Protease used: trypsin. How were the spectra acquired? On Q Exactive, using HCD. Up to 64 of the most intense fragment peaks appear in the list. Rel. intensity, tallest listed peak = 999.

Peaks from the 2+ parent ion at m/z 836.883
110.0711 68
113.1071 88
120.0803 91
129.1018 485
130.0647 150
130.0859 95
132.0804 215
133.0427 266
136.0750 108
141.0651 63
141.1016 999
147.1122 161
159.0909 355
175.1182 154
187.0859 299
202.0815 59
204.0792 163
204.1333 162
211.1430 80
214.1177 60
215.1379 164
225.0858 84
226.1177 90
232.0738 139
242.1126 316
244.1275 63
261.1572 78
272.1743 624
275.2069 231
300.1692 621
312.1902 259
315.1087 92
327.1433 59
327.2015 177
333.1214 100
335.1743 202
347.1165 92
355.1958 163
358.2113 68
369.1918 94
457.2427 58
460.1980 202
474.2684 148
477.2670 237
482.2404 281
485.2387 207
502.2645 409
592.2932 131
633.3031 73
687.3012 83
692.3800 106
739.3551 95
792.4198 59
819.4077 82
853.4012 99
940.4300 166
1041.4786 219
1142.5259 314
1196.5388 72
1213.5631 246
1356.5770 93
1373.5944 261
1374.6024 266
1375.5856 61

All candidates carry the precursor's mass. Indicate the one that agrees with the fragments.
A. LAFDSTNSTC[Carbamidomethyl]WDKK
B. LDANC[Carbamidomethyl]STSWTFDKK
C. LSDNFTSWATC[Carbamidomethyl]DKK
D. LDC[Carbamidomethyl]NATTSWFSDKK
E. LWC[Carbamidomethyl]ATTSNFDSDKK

Candidate E, LWC[Carbamidomethyl]ATTSNFDSDKK. Count the b and y ions that match: 2 for A, 4 for B, 2 for C, 3 for D and 14 for E.

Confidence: high, 99%
Fragment ions: a2 (272.1743), b2 (300.1692), y1-H2O (129.1018), immonium W (159.0909), y10 (1142.5259), immonium C(cam) (133.0427), y12 iso1 (1374.6024), y12 (1373.5944), y11 (1213.5631), y4 (477.2670), y2 (275.2069), y9 (1041.4786), b3 (460.1980), y8 (940.4300), y1 (147.1122), y5 (592.2932), int C[Carbamidomethyl]AT (333.1214), y7 (853.4012), y1-NH3 (130.0859), y6 (739.3551), y12-NH3 (1356.5770), int C[Carbamidomethyl]AT-H2O (315.1087), immonium F (120.0803), y12(2+) (687.3012), y11-NH3 (1196.5388)